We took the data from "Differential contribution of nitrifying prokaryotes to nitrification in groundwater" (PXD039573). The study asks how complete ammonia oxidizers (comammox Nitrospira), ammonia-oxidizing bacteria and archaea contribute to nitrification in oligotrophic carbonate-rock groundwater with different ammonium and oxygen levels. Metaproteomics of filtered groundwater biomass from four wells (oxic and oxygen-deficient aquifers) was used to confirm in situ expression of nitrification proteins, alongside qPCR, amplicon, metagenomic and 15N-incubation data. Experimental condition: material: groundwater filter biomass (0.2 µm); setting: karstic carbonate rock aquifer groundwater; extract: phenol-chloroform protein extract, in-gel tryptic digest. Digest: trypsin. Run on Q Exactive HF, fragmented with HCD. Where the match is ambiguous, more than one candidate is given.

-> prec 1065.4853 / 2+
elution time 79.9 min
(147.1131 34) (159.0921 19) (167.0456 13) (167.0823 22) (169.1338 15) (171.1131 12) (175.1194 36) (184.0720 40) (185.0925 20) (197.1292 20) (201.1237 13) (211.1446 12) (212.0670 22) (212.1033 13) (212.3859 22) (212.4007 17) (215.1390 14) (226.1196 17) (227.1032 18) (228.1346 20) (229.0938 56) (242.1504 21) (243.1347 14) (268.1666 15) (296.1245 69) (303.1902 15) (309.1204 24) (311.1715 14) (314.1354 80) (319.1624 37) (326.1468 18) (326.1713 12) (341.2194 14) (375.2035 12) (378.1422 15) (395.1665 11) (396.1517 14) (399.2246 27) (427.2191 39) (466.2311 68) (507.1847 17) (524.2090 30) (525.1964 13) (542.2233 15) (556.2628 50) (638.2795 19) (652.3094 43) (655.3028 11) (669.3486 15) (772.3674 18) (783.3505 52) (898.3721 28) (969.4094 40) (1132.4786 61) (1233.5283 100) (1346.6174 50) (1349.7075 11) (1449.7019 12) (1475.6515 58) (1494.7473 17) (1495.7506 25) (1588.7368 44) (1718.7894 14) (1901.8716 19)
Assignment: NNPSEIEITYADMWFGDK
Probability: 0.99
PTMs: none
Theoretical neutral mass: 2128.9412 Da
Peak annotations:
1233.5283: y10
314.1354: int(PSE)
296.1245: int(PSE-H2O)
466.2311: y4
1132.4786: y9
1475.6515: y12
229.0938: b2
783.3505: y6
1346.6174: y11
556.2628: int(PSEIE)
1588.7368: y13
652.3094: y5
969.4094: y8
427.2191: int(PSEI)
319.1624: y3
147.1131: y1
524.2090: b5-H2O
898.3721: y7
309.1204: b3-NH3
167.0823: int(PS-H2O)
212.0670: b2-NH3
197.1292: int(IT-H2O)
185.0925: int(PS)
638.2795: b6-NH3
159.0921: immonium W
1901.8716: y16
326.1468: b3
542.2233: b5
669.3486: int(PSEIEI)
396.1517: b4-NH3
215.1390: int(IT)
243.1347: int(EI)
212.1033: int(NP)
525.1964: b5-NH3
395.1665: b4-H2O
655.3028: b6